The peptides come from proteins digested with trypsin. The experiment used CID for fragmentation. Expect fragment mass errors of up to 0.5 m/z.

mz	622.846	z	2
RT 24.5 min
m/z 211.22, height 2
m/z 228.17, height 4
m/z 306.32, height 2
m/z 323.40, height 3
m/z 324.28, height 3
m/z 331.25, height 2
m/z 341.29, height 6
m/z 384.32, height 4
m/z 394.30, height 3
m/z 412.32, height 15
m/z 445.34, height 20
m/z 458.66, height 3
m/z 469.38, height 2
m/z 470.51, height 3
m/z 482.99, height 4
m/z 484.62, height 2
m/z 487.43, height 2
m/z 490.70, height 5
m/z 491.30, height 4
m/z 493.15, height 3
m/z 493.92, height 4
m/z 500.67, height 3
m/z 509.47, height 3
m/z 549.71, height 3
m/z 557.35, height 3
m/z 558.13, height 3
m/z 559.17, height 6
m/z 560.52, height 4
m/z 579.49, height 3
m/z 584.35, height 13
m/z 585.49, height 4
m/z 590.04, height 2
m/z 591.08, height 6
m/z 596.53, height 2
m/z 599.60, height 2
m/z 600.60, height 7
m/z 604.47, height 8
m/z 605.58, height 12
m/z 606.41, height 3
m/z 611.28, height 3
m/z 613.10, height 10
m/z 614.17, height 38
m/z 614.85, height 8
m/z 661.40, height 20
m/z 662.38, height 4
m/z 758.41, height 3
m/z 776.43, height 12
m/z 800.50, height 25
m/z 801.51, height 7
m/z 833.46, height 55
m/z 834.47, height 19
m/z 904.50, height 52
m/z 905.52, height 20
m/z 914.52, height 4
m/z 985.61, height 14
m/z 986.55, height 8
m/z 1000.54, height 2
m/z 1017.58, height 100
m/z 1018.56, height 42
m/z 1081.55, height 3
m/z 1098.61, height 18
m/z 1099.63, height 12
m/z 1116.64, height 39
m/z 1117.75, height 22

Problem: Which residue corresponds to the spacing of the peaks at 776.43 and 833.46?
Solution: Peak-to-peak difference 57.03; matches glycine (G), residue mass 57.02.

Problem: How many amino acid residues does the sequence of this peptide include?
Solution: The peptide is 12 residues long.

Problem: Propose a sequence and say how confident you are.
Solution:
1) KVLAGDTDNALK (0.99)

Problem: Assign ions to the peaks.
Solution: 331.25 y_3 | 445.34 y_4 | 661.40 y_6 | 776.43 y_7 | 833.46 y_8 | 904.50 y_9 | 1017.58 y_10 | 509.47 y_10^2 | 1116.64 y_11 | 228.17 b_2 | 341.29 b_3 | 412.32 b_4 | 469.38 b_5 | 584.35 b_6 | 800.50 b_8 | 914.52 b_9 | 985.61 b_10 | 1098.61 b_11 | 758.41 y_7-H2O | 1000.54 y_10-NH3 | 211.22 b_2-NH3 | 323.40 b_3-H2O | 394.30 b_4-H2O | 1081.55 b_11-NH3 | 384.32 a_4 | 614.17 prec-H2O^2 | 585.49 b_6+i | 662.38 y_6+i | 801.51 b_8+i | 834.47 y_8+i | 905.52 y_9+i | 986.55 b_10+i | 1018.56 y_10+i | 1117.75 y_11+i

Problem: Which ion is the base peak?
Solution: m/z 1017.58 = y_10; the last 10 residues (LAGDTDNALK), charge 1+.

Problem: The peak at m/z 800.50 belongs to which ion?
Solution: Assignment for m/z 800.50: b_8, i.e. the first 8 residues (KVLAGDTD), charge 1+.

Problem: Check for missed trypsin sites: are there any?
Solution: 1 (after K1).